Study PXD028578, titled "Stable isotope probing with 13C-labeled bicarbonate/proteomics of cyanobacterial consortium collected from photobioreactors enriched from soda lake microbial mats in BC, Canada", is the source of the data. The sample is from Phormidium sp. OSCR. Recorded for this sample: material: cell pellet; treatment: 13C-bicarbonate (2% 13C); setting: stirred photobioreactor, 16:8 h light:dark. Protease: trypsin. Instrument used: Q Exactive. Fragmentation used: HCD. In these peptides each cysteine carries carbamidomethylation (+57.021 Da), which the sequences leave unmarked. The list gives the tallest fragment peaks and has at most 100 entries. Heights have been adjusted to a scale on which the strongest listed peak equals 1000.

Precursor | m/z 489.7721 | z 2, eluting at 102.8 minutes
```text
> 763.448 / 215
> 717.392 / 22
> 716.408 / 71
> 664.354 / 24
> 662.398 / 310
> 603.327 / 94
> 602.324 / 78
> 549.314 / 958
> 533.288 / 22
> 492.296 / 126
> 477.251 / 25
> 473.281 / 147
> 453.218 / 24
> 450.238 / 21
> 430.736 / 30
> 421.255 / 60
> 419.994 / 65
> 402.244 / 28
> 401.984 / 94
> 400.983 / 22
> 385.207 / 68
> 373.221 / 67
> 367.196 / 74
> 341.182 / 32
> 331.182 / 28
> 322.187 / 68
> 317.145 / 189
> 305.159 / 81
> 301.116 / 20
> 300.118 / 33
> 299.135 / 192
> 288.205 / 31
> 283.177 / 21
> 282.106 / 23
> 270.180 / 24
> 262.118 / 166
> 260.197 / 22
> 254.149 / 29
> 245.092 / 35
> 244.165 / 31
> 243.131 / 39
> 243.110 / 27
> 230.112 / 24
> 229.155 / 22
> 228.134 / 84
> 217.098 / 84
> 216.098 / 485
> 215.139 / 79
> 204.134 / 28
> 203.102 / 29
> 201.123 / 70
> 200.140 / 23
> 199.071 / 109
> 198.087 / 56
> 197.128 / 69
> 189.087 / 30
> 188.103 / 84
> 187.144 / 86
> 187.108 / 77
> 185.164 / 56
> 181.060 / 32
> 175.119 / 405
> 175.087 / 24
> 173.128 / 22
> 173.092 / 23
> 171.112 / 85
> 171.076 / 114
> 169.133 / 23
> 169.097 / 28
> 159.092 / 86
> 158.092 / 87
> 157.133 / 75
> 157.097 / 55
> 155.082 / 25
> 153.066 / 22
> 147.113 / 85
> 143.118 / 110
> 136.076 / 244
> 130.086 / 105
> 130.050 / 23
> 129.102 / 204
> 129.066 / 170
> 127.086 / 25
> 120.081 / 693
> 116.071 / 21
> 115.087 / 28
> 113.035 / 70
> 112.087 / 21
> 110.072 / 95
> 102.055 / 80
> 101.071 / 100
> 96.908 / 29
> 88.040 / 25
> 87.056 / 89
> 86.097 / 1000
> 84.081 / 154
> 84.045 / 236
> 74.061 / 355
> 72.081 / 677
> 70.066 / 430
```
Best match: TNTLGAVFR
Assignment confidence: 99%
Elemental formula: C43H71N13O13 | Error: +0.2 ppm | Backbone bonds with an ion: 7 of 8 | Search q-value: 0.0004
Fragment assignments: y_1 (175.119) | y_2 (322.187) | y_3 (421.255) | y_4 (492.296) | y_5 (549.314) | y_6 (662.398) | y_7 (763.448) | b_2 (216.098) | b_3 (317.145) | y_1-NH3 (158.092) | y_2-NH3 (305.159) | y_7-H2O^2+ (373.221) | y_8-NH3^2+ (430.736) | b_2-H2O (198.087) | b_2-NH3 (199.071) | b_3-H2O (299.135) | b_3-NH3 (300.118) | a_1 (74.061) | a_2 (188.103) | internal GA-CO (101.071) | internal GA (129.066) | internal LG-CO (143.118) | internal LG (171.112) | internal TL-CO (187.144) | internal TL-H2O (197.128) | internal TL (215.139) | internal GAV (228.134) | Imm-V (72.081) | Imm-L/I (86.097) | Imm-N (87.056) | Imm-R-NH3 (112.087) | Imm-F (120.081)